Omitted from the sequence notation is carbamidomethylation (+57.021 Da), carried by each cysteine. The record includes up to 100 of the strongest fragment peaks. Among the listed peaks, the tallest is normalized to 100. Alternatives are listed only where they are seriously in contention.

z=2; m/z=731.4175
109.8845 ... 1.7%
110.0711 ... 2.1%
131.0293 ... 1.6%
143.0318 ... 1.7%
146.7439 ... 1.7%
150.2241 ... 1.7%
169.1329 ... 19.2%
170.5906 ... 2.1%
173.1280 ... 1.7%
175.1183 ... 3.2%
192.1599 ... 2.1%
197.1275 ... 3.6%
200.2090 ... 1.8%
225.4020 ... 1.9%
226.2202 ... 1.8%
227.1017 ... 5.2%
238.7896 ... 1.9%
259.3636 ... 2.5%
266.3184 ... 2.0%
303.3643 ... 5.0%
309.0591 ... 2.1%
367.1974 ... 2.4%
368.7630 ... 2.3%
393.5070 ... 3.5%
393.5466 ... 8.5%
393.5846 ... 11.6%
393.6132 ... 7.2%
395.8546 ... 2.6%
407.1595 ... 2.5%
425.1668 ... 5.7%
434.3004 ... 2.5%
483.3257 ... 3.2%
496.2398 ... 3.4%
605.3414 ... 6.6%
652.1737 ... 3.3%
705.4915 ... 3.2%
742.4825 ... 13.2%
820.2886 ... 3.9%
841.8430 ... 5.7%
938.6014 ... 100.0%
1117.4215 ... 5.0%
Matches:
  [Gln->pyro-Glu]-QSEPVPVLLILDR: likely, 80%
Observed mass: 1460.820 Da
Fragment assignments: 169.1329 [internal PV-CO], 175.1183 [y1], 197.1275 [internal PV], 227.1017 [internal EP], 407.1595 [b4-H2O], 425.1668 [b4], 742.4825 [y6], 938.6014 [y8]

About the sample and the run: This sample is of Schistosoma mansoni origin. Conditions of this sample: material: esophageal fragment of adult worm; time: adult, 45 days after mouse infection. Enzymatic digestion was performed using trypsin. Source instrument: Q Exactive HF.